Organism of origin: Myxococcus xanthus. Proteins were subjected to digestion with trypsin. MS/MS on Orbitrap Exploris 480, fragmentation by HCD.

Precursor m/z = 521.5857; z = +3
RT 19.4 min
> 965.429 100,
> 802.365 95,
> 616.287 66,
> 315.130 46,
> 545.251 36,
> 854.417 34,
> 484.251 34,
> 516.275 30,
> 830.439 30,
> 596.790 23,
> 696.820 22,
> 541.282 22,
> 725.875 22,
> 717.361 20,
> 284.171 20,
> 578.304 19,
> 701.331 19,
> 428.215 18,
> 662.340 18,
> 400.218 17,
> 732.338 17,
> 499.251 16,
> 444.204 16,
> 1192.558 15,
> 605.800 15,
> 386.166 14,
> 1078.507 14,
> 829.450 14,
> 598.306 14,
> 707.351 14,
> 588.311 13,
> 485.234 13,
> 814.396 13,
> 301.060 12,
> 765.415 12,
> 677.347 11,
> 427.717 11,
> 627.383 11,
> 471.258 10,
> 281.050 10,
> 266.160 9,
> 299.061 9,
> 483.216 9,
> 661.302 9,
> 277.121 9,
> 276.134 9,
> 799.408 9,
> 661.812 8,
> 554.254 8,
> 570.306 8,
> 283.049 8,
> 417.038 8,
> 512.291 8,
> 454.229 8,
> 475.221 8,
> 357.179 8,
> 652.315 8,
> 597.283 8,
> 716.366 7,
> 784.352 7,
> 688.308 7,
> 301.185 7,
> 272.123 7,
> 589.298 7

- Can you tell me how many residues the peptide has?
  Residue count: 13.

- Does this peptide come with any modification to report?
  Yes. The peptide carries the following: carbamidomethylation on C11.

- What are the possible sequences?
  VAAENIYWATC[Carbamidomethyl]HK [very strong]

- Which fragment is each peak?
  y(2) +HK at 284.171, y(3) +C[Carbamidomethyl] at 444.204, y(4) +T at 545.251, y(5) +A at 616.287, y(6) +W at 802.365, y(7) +Y at 965.429, y(7)(2+) at 483.216, y(8) +I at 1078.507, y(9) +N at 1192.558, y(10)(2+) +E at 661.302, y(11)(2+) +A at 696.820, y(12)(2+) +A at 732.338, b(5) at 485.234, y(2)-H2O at 266.160, y(6)-H2O at 784.352, y(11)-NH3(2+) at 688.308, int. AAE at 272.123, int. AEN at 315.130, int. ENI at 357.179, int. AAEN at 386.166, int. AENI at 428.215

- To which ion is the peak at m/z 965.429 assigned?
  m/z 965.429 represents y(7), namely the last 7 residues (YWATCHK), charge 1+.